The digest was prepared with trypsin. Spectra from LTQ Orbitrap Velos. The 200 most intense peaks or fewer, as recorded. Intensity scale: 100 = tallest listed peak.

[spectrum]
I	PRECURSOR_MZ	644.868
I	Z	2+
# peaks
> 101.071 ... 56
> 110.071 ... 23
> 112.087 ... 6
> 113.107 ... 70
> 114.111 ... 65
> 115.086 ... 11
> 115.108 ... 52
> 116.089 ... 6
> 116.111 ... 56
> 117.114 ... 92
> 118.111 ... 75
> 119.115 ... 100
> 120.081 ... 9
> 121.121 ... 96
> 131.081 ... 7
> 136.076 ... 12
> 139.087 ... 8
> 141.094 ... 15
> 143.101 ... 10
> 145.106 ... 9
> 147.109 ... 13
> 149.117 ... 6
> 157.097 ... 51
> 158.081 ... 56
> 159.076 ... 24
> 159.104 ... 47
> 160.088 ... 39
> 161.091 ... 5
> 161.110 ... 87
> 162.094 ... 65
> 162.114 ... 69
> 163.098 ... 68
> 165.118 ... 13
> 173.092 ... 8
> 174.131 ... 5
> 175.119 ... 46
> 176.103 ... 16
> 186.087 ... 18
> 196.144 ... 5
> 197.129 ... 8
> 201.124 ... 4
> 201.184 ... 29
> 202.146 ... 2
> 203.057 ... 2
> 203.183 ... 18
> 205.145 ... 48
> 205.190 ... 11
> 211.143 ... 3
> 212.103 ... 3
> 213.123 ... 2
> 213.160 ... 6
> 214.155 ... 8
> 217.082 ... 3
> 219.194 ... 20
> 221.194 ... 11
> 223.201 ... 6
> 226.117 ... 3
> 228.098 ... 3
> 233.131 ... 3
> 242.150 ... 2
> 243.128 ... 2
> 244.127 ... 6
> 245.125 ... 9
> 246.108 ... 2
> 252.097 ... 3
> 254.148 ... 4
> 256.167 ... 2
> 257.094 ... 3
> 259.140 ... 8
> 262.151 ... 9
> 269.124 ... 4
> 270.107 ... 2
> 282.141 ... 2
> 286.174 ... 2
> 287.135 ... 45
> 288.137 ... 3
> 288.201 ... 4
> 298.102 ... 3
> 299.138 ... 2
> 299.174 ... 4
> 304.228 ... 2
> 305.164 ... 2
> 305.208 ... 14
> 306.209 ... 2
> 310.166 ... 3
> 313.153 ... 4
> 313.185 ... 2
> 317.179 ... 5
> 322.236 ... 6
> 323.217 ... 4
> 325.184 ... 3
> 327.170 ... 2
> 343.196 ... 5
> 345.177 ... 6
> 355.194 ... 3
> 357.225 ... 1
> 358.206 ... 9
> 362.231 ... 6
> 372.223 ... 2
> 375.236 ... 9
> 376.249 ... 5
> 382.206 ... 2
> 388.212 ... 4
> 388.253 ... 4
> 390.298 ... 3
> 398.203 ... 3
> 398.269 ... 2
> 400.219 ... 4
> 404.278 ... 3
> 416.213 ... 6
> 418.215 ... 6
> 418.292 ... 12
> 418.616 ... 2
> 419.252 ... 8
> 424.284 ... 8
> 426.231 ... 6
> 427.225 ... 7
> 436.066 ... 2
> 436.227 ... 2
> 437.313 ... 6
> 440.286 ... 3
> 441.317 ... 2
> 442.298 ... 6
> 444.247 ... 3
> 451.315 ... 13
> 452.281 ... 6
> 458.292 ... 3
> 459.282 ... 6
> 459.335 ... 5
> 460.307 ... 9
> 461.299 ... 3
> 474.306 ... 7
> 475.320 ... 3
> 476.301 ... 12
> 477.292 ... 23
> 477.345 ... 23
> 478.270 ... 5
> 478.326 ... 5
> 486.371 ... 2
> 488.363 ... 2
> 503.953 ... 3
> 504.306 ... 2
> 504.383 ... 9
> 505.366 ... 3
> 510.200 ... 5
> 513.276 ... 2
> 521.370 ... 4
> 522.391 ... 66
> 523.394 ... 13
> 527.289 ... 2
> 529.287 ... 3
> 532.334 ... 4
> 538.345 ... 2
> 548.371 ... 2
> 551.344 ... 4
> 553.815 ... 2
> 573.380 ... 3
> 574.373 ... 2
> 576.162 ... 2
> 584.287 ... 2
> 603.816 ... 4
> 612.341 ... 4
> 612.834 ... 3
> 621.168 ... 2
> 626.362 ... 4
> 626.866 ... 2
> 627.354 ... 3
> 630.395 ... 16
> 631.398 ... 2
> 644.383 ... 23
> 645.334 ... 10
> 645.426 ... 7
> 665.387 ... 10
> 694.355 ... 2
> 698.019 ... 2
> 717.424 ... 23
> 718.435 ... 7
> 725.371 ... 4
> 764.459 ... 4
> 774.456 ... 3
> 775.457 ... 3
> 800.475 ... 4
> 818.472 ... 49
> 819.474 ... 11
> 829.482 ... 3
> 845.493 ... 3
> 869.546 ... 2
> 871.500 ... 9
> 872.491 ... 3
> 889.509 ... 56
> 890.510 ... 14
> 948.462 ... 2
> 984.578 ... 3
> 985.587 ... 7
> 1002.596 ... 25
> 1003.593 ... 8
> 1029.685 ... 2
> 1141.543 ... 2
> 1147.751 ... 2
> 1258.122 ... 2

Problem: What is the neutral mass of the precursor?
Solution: With 1.00728 as the proton mass, (m/z − 1.00728) × 2 = 1287.721 Da.

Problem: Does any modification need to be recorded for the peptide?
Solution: None to report.

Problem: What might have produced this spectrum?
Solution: TGQLATSGVVLSR (secure, 99%)

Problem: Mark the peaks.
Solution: 101.071: imm. Q | 112.087: imm. R-NH3 | 113.107: reporter ion | 114.111: reporter ion | 115.108: reporter ion | 116.111: reporter ion | 117.114: reporter ion | 118.111: reporter ion | 119.115: reporter ion | 121.121: reporter ion | 131.081: a2 | 159.076: b2 | 175.119: y1 | 226.117: internal-SGV-H2O | 228.098: internal-TSG-H2O | 244.127: internal-SGV | 245.125: y2-NH3 | 246.108: internal-TSG | 256.167: internal-GVV | 259.140: a3 | 262.151: y2 | 269.124: b3-H2O | 270.107: b3-NH3 | 286.174: internal-LAT | 287.135: b3 | 288.137: b3 isotope | 299.174: internal-GQL | 313.185: internal-QLA | 343.196: internal-SGVV | 345.177: internal-TSGV | 357.225: y3-H2O | 358.206: y3-NH3 | 372.223: a4 | 375.236: y3 | 382.206: b4-H2O | 400.219: b4 | 474.306: y4 | 630.395: y6 | 631.398: y6 isotope | 717.424: y7 | 818.472: y8 | 819.474: y8 isotope | 871.500: y9-H2O | 872.491: y9-NH3 | 889.509: y9 | 890.510: y9 isotope | 984.578: y10-H2O | 1002.596: y10 | 1003.593: y10 isotope

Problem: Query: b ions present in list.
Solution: b2, b3 and b4.

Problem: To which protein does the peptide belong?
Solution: Large ribosomal subunit protein eL22 (PTTT1_LOCUS20354, A0A8J9S5Z7), residues 42 to 54.